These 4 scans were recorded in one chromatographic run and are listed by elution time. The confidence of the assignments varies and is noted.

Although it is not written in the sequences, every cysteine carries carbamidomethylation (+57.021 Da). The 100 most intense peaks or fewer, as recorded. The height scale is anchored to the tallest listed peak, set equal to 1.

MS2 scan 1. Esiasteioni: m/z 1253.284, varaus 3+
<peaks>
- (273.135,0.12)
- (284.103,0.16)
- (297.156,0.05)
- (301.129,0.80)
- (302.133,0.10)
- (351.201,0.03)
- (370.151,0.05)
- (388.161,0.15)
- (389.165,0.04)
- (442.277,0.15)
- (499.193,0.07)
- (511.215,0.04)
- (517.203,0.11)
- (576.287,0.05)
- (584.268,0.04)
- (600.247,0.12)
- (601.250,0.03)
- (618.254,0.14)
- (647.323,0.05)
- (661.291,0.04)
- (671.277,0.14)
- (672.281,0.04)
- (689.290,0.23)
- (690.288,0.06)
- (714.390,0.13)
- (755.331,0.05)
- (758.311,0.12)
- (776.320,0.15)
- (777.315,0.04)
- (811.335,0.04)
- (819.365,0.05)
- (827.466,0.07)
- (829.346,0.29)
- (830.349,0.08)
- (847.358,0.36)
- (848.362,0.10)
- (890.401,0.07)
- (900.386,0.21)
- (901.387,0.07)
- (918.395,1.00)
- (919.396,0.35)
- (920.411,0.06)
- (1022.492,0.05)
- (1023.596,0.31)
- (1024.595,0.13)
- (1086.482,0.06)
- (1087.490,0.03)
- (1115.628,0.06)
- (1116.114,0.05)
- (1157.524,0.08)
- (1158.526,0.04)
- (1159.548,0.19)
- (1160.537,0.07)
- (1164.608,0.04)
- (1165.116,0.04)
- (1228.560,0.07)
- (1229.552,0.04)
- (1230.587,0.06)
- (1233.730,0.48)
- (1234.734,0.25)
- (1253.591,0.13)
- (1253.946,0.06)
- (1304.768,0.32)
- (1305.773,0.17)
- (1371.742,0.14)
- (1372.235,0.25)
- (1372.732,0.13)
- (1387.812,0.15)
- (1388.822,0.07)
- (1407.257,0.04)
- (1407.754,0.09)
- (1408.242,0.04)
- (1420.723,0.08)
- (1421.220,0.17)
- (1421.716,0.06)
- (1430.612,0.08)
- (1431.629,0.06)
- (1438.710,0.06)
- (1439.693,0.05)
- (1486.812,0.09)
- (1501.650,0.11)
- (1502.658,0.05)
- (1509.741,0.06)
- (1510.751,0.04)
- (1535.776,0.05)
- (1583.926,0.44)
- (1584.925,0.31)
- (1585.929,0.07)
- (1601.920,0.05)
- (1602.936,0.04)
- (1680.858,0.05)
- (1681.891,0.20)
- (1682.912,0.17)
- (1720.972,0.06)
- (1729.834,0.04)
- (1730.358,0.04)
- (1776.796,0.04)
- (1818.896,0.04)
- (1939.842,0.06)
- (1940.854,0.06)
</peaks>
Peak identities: 442.277 y4, 714.390 y7 +GSQ, 827.466 y8 +I, 1023.596 y10 +PV, 1233.730 y12 +PI, 1304.768 y13 +A, 1681.891 y16 +PVT(+79.97), 1164.608 y23++, 1420.723 y29++, 301.129 b2 +YH, 388.161 b3 +S, 517.203 b4 +E, 618.254 b5 +T, 689.290 b6 +A, 776.320 b7 +S, 847.358 b8 +A, 918.395 b9 +A, 1086.482 b11 +PA, 1157.524 b12 +A, 1228.560 b13 +A, 1430.612 b15 +SD, 1501.650 b16 +A, 1387.812 y14-H3PO4, 1583.926 y16-H3PO4, 1720.972 y17-H3PO4, 1115.628 y23-H3PO4++, 1371.742 y29-H3PO4++, 1407.257 y30-H3PO4++, 370.151 b3-H2O, 499.193 b4-H2O, 600.247 b5-H2O, 671.277 b6-H2O, 758.311 b7-H2O, 829.346 b8-H2O, 900.386 b9-H2O, 890.401 b19-H2O++, 273.135 a2, 661.291 a6, 819.365 a8, 297.156 int(PAQ), 302.133 int(ETA), 389.165 int(SETA), 576.287 int(PAQAAH), 601.250 b5-H2O M+1, 672.281 b6-H2O M+1, 690.288 b6 M+1, 830.349 b8-H2O M+1, 848.362 b8 M+1, 901.387 b9-H2O M+1, 919.396 b9 M+1, 1024.595 y10 M+1, 1087.490 b11 M+1, 1158.526 b12 M+1, 1165.116 y23++ M+1, 1234.734 y12 M+1, 1305.773 y13 M+1, 1372.235 y29-H3PO4++ M+1, 1372.732 y29-H3PO4++ M+2, 1388.822 y14-H3PO4 M+1, 1407.754 y30-H3PO4++ M+1, 1421.220 y29++ M+1, 1421.716 y29++ M+2, 1502.658 b16 M+1, 1584.925 y16-H3PO4 M+1, 1585.929 y16-H3PO4 M+2
Suggested sequence: YHSETASAAPAAASDAPAQAAHPVT(+79.97)APIPVIGSQPVAR
Posterior probability: 0.99
Formula: C161H254N47O55P

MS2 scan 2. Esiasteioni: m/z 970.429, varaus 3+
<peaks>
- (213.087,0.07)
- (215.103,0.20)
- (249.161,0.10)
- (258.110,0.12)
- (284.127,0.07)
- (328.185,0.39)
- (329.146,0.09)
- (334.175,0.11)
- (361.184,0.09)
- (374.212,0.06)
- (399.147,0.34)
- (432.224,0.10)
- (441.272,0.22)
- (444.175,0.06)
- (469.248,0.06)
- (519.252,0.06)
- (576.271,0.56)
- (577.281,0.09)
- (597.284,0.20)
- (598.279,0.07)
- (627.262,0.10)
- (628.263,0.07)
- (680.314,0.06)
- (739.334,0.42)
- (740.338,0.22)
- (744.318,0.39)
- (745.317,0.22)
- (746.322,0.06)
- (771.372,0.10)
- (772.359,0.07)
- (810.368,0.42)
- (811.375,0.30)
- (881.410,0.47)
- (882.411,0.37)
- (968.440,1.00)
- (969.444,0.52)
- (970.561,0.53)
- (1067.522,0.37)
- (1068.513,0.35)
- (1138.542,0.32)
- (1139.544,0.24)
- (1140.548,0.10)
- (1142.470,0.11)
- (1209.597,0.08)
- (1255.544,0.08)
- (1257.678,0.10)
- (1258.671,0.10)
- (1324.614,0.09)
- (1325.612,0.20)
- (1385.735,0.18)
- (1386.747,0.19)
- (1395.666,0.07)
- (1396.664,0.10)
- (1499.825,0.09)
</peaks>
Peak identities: 361.184 y3 +GER, 432.224 y4 +A, 519.252 y5 +S, 576.271 y6 +G, 739.334 y7 +Y, 810.368 y8 +A, 881.410 y9 +A, 968.440 y10 +S, 1067.522 y11 +V, 1138.542 y12 +A, 1209.597 y13 +A, 1324.614 y14 +D, 1395.666 y15 +A, 399.147 b3 +NHM(+15.99), 597.284 b5 +VV, 213.087 int(PD), 258.110 int(AAD), 329.146 int(AADA), 627.262 int(PDADLD), 628.263 int(PDADLD) M+1, 740.338 y7 M+1, 811.375 y8 M+1, 882.411 y9 M+1, 969.444 y10 M+1, 1139.544 y12 M+1, 1140.548 y12 M+2, 1325.612 y14 M+1, 1396.664 y15 M+1
Suggested sequence: NHM(+15.99)VVMPDADLDSAADAAVSAAYGSAGER via the M+2 peak
Posterior probability: 0.90
Formula: C119H187N35O46S2
From protein: methylmalonate-semialdehyde dehydrogenase (CoA acylating) (RSA3_15070, A0A147F4U6)
Residues: 251-279

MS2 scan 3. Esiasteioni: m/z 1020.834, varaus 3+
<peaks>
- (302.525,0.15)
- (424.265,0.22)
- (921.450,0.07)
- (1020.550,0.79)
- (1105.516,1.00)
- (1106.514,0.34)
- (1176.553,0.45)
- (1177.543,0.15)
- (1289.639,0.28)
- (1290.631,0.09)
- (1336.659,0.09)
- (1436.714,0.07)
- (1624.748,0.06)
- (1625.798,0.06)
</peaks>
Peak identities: 1105.516 y9, 1176.553 y10 +A, 1289.639 y11 +I, 1436.714 y12 +F, 424.265 b4, 1336.659 b14, 1106.514 y9 M+1
Suggested sequence: RAPVPATADDVDAGVSTFIAPSPYEELDR via the M+1 peak
Posterior probability: 0.60
Not ruled out: another sequence or form, probability 0.40

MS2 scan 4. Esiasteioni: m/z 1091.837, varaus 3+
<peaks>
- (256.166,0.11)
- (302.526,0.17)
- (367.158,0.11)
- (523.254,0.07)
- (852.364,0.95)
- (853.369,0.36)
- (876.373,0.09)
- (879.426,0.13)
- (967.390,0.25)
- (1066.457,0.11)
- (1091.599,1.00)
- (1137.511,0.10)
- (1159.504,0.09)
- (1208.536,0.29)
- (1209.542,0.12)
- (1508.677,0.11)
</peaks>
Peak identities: 852.364 y8, 967.390 y9 +D, 1066.457 y10 +V, 1137.511 y11 +A, 1208.536 y12 +A, 1508.677 y31++, 256.166 b3 +AAL, 876.373 b9, 1159.504 b12 +PDA, 853.369 y8 M+1, 1209.542 y12 M+1
Suggested sequence: AALFGDDADPDAPAPTPP(+15.99)GDGVAAVDPYGMGGDR via the M+2 peak
Posterior probability: 0.40
Not ruled out: another sequence or form, probability 0.60

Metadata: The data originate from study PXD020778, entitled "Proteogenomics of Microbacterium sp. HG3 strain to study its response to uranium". The sample material stems from Microbacterium sp. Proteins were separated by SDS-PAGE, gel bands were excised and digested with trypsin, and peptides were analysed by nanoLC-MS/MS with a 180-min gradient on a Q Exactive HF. The sample: strain: HG3. The digesting enzyme was trypsin. MS/MS acquired on Q Exactive HF.